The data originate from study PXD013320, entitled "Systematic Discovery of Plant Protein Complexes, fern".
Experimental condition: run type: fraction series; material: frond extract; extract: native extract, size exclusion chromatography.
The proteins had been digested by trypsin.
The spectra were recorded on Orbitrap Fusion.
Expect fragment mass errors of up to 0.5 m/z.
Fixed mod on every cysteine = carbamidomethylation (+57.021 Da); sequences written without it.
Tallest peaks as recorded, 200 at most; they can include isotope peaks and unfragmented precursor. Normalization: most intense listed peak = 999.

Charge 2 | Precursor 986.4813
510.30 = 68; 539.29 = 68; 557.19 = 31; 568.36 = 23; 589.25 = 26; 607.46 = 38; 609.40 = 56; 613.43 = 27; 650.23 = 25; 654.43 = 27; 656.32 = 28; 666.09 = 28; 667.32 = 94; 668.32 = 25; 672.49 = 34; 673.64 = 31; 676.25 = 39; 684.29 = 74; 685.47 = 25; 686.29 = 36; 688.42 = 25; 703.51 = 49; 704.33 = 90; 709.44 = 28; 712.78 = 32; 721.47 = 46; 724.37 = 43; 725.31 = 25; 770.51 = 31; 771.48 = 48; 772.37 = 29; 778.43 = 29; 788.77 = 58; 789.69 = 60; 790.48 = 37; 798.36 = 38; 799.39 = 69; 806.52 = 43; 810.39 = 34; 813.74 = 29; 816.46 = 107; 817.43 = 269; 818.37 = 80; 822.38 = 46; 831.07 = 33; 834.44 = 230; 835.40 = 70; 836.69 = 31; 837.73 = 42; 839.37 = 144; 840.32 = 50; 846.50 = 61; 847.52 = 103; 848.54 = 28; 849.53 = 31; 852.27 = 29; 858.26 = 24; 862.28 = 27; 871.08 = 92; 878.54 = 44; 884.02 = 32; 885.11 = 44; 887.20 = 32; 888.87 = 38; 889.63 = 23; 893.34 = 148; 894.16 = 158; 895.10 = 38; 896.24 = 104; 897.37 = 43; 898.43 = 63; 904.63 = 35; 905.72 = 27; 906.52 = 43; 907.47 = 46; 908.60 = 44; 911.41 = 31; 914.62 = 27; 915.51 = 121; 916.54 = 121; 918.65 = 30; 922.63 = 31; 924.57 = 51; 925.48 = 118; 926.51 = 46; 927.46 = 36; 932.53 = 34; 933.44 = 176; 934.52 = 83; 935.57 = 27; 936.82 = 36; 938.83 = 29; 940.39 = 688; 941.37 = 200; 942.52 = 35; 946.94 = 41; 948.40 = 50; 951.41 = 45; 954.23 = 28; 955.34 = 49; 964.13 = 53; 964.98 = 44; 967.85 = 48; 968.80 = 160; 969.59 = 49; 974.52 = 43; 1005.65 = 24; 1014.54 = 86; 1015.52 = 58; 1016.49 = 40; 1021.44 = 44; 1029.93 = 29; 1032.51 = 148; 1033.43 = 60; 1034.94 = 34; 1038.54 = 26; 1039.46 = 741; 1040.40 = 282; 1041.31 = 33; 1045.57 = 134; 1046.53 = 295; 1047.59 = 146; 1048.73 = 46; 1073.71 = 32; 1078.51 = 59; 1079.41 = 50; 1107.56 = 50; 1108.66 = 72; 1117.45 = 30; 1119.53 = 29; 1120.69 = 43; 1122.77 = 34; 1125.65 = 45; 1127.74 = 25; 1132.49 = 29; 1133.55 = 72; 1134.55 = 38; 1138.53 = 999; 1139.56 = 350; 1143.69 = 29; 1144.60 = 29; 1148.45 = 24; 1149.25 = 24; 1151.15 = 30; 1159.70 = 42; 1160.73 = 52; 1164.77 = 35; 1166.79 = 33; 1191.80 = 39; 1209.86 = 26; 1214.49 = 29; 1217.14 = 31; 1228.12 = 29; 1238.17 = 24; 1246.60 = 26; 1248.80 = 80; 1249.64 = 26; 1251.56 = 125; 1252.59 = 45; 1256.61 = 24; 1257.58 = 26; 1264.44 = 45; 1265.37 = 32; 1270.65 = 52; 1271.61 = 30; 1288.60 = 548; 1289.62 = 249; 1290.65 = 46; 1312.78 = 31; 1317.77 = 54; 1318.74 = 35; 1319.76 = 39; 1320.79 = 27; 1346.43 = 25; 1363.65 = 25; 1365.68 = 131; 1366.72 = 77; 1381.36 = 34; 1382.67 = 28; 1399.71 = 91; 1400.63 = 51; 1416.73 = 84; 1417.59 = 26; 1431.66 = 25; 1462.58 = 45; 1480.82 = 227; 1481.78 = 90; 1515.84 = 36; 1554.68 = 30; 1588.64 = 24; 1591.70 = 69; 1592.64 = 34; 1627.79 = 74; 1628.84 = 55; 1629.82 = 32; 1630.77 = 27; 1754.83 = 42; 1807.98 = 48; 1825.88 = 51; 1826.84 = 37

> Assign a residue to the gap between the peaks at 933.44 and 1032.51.
Here the gap is 99.07, a match for valine (V) with its residue mass of 99.07.

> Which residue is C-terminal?
Lysine, symbol K.

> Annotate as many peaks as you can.
  510.30 y4
  609.40 y5
  724.37 y6
  839.37 y7
  940.39 y8
  1039.46 y9
  1138.53 y10
  1251.56 y11
  1365.68 y12
  1480.82 y13
  1627.79 y14
  871.08 y15²⁺
  834.44 b8
  933.44 b9
  1032.51 b10
  1133.55 b11
  1363.65 b13
  1591.70 b15
  1754.83 b16
  1825.88 b17
  1021.44 y9-H2O
  589.25 b6-H2O
  704.33 b7-NH3
  816.46 b8-H2O
  817.43 b8-NH3
  915.51 b9-H2O
  1014.54 b10-H2O
  725.31 y6 isotope
  818.37 b8-NH3 isotope
  835.40 b8 isotope
  840.32 y7 isotope
  934.52 b9 isotope
  941.37 y8 isotope
  1033.43 b10 isotope
  1040.40 y9 isotope
  1134.55 b11 isotope
  1139.56 y10 isotope
  1252.59 y11 isotope
  1366.72 y12 isotope
  1481.78 y13 isotope
  1592.64 b15 isotope
  1628.84 y14 isotope
  1826.84 b17 isotope

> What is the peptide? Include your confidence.
SGSLFDNIVVTDDVEYAK
Assignment confidence: very high, 99%

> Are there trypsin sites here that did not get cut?
None were missed.

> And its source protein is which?
Calreticulin (KP509_13G021500, A0A8T2TC30), residues 330 to 347.